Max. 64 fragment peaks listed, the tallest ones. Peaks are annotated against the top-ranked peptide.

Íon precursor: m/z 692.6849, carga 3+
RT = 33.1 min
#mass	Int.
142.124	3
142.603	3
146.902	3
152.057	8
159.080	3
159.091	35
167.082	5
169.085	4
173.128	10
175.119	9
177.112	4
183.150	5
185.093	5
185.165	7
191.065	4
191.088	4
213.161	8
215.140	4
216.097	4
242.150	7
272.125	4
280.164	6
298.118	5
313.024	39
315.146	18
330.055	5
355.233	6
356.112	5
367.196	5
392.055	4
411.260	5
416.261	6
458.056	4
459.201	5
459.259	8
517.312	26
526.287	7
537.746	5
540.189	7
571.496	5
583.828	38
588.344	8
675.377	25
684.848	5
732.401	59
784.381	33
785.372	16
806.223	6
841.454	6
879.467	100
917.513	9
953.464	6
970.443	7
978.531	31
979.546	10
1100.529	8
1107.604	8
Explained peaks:
m/z 159.091: W immonium
m/z 167.082: internal PS-H2O
m/z 175.119: y1
m/z 185.093: internal PS
m/z 216.097: internal GSA
m/z 242.150: internal GLA
m/z 315.146: internal WQ
m/z 356.112: b3-H2O
m/z 411.260: internal PSLL
m/z 416.261: y4
m/z 517.312: y5
m/z 540.189: b5-H2O
m/z 588.344: y6
m/z 675.377: y7
m/z 732.401: y8
m/z 784.381: b7
m/z 879.467: y9
m/z 970.443: b8
m/z 978.531: y10
Leading candidate: EEDPSLLWQVFGSATGLAR
P(correct): 99%
Modifications: none | Elemental formula: C93H142N24O30 | Error: +0.2 ppm | From protein: Voltage-dependent calcium channel subunit alpha-2/delta-1 (CACNA2D1, P54289) | Location: 198-216 | Neutral mass: 2075.033 Da

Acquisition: organism=Homo sapiens. Recorded for this sample: strain: HEK293T; material: virus-like particles; genotype: GAG-unrelated bait (control). Proteins were cut into peptides with trypsin. Dissociation method: HCD.